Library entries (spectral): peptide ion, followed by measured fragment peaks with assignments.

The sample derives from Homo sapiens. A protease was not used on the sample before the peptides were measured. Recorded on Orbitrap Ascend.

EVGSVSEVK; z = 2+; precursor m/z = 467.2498
<pre>
129.102: I = 0.04 <y1-18>
130.086: I = 0.05 <y1-17>
136.076: I = 0.04
138.091: I = 0.03
141.102: I = 0.02
147.113: I = 0.05 <y1>
159.077: I = 0.03
171.077: I = 0.02
175.119: I = 0.02
183.113: I = 0.26
187.108: I = 0.03
189.087: I = 0.02
199.071: I = 0.02
201.123: I = 0.25 <a2>
207.113: I = 0.03
211.108: I = 0.08 <b2-18>
217.082: I = 0.03
226.119: I = 0.02
229.118: I = 0.02 <b2>
233.124: I = 0.02
246.181: I = 0.11 <y2>
311.196: I = 0.02
322.685: I = 0.03
327.166: I = 0.03
329.192: I = 0.02
337.151: I = 0.09
341.704: I = 0.06
344.188: I = 0.04 <y7-18^2>
355.161: I = 0.04 <b4-18>
357.214: I = 0.02 <y3-18>
375.224: I = 0.02 <y3>
408.225: I = 0.08
424.183: I = 0.02
431.663: I = 0.02
436.220: I = 0.03
442.192: I = 0.02
449.200: I = 0.04
449.237: I = 0.02
458.738: I = 0.03 <parent-17^2>
462.256: I = 0.34 <y4>
536.773: I = 0.02
541.262: I = 0.02 <b6-18>
544.319: I = 0.02
547.310: I = 0.03
561.324: I = 0.19 <y5>
586.333: I = 0.09
644.363: I = 0.03
645.365: I = 0.29
648.354: I = 0.07 <y6>
682.401: I = 0.03
687.368: I = 0.03 <y7-18>
699.423: I = 0.09
705.378: I = 0.56 <y7>
706.306: I = 0.02
709.364: I = 0.02
716.401: I = 0.05
718.406: I = 0.02
722.268: I = 0.05
746.379: I = 0.03
803.445: I = 0.02
820.443: I = 0.31
831.420: I = 0.05
868.472: I = 0.04
933.526: I = 1.00
</pre>
Confidence: secure

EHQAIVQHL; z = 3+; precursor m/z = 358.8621
<pre>
110.071: I = 0.76 <imm(H)>
114.091: I = 0.12 <y1-18>
119.049: I = 0.07
120.081: I = 0.19
129.066: I = 0.13
129.102: I = 0.18
133.086: I = 0.07
136.076: I = 0.51
157.061: I = 0.11
165.055: I = 0.13
175.119: I = 0.10
182.081: I = 0.13
183.113: I = 0.07
197.129: I = 0.69
201.124: I = 0.14
203.067: I = 0.08
216.135: I = 0.12
219.609: I = 0.07
220.120: I = 0.09
221.104: I = 0.28
223.156: I = 0.14
225.099: I = 0.08
227.176: I = 0.09
248.115: I = 0.21
249.099: I = 0.79 <b2-18>
251.150: I = 0.37 <y2-18>
266.125: I = 0.16 <internal HQ>
267.109: I = 0.55 <b2>
267.145: I = 0.18
269.161: I = 1.00 <y2>
294.120: I = 0.17
311.146: I = 0.08
311.676: I = 0.07
340.224: I = 0.10
341.018: I = 1.00
342.240: I = 0.07
347.185: I = 0.08
349.136: I = 0.06
361.027: I = 0.06
365.158: I = 0.29
365.193: I = 0.26 <internal VQH>
375.236: I = 0.13
377.157: I = 0.61 <b3-18>
379.209: I = 0.21 <y3-18>
380.192: I = 0.29 <y3-17>
395.168: I = 0.83 <b3>
397.213: I = 0.13
407.167: I = 0.06
407.203: I = 0.06
425.212: I = 0.19
429.254: I = 0.06
431.170: I = 0.07
448.194: I = 0.53 <b4-18>
453.210: I = 0.06
466.205: I = 0.57 <b4>
496.289: I = 0.44 <y4>
516.258: I = 0.08
534.269: I = 0.40
579.289: I = 0.07 <b5>
618.265: I = 0.07
647.354: I = 0.20
683.360: I = 0.07
686.347: I = 0.07
834.419: I = 0.12
</pre>
Confidence: secure